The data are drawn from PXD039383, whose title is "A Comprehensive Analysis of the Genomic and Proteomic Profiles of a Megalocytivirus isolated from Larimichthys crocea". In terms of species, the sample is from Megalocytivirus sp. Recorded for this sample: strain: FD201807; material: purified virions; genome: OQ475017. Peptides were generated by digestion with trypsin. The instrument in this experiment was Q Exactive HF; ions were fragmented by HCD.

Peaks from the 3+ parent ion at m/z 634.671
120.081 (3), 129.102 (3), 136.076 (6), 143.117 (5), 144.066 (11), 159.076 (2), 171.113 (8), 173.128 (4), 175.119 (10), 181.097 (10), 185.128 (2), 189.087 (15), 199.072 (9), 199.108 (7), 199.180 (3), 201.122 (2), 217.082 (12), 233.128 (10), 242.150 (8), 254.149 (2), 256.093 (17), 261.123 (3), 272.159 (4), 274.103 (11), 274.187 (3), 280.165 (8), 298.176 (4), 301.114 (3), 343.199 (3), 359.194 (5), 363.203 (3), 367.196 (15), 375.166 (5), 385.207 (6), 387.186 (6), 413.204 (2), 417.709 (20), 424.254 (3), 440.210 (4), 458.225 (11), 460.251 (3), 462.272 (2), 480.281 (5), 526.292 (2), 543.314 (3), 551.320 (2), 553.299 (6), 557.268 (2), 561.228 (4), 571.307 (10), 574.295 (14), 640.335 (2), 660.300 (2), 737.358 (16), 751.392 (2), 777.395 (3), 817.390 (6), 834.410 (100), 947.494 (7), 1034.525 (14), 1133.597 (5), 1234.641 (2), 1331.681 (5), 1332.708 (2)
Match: DTGLALPTVSLPYNE[Carbamidomethyl]VR, probability 0.90
Modified residues: carbamidomethylation on E15
Elemental formula: C84H136N22O28
Monoisotopic mass: 1900.9894 Da
Share of listed intensity explained: 86%
Measured neutral mass: 1900.991 Da
Fragment ions:
120.081 3 ?
129.102 3 ?
136.076 6 immonium Y
143.117 5 int GL-CO
144.066 11 ?
159.076 2 int TG
171.113 8 int GL
173.128 4 int TV-CO
175.119 10 y1
181.097 10 int PT-H2O
185.128 2 int LA
189.087 15 a2
199.072 9 b2-H2O
199.108 7 int PT
199.180 3 ?
201.122 2 int TV
217.082 12 b2
233.128 10 int PY-CO
242.150 8 int GLA
254.149 2 int TGL-H2O
256.093 17 b3-H2O
261.123 3 int PY
272.159 4 int TGL
274.103 11 b3
274.187 3 y2
280.165 8 int PTV-H2O
298.176 4 int PTV
301.114 3 int NE[Carbamidomethyl]
343.199 3 int TGLA
359.194 5 a4
363.203 3 ?
367.196 15 ?
375.166 5 int PYN
385.207 6 int PTVS
387.186 6 b4
413.204 2 ?
417.709 20 y6++
424.254 3 ?
440.210 4 b5-H2O
458.225 11 b5
460.251 3 y3
462.272 2 ?
480.281 5 ?
526.292 2 ?
543.314 3 a6
551.320 2 ?
553.299 6 b6-H2O
557.268 2 y4-NH3
561.228 4 int PYNE[Carbamidomethyl]
571.307 10 b6
574.295 14 y4
640.335 2 ?
660.300 2 int PYNE[Carbamidomethyl]V
737.358 16 y5
751.392 2 b8-H2O
777.395 3 ?
817.390 6 y6-NH3
834.410 100 y6
947.494 7 y7
1034.525 14 y8
1133.597 5 y9
1234.641 2 y10
1331.681 5 ?
1332.708 2 ?